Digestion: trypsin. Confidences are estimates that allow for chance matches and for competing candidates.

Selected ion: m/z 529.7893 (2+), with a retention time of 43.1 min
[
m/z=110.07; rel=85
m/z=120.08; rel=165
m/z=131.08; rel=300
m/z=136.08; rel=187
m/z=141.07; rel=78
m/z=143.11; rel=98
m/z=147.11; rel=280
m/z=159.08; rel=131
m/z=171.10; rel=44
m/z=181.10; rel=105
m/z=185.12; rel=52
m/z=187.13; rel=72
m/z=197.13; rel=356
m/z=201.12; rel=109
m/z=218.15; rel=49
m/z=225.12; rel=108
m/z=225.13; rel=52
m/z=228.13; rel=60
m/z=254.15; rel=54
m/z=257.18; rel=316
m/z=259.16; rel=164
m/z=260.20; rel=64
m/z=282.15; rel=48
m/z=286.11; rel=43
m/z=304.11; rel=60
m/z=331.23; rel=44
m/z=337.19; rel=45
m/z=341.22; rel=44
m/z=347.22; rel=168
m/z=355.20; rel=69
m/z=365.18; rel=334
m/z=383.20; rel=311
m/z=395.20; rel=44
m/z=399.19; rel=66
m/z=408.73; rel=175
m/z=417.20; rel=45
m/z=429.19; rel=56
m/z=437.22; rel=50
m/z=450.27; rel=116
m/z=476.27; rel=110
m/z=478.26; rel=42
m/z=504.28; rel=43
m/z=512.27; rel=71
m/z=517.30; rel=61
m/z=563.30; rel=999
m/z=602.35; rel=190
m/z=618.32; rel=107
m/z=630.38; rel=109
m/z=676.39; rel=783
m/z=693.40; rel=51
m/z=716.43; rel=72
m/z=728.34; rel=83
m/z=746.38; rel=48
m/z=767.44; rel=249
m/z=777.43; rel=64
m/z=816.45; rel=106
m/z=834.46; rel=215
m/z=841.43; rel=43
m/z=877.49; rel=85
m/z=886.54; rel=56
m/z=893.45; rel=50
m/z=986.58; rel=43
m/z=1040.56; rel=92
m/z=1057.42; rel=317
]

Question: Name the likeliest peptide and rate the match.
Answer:
#1 YQHLADLAK - 0.90

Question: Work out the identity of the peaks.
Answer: 147.11 -> y1, 767.44 -> y7, 136.08 -> Y immonium, 630.38 -> y6, 201.12 -> y2-NH3, 110.07 -> H immonium, 877.49 -> y8-H2O, 517.30 -> y5, 429.19 -> b3, 218.15 -> y2, 331.23 -> y3, 841.43 -> b7

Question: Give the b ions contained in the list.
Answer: b3 and b7.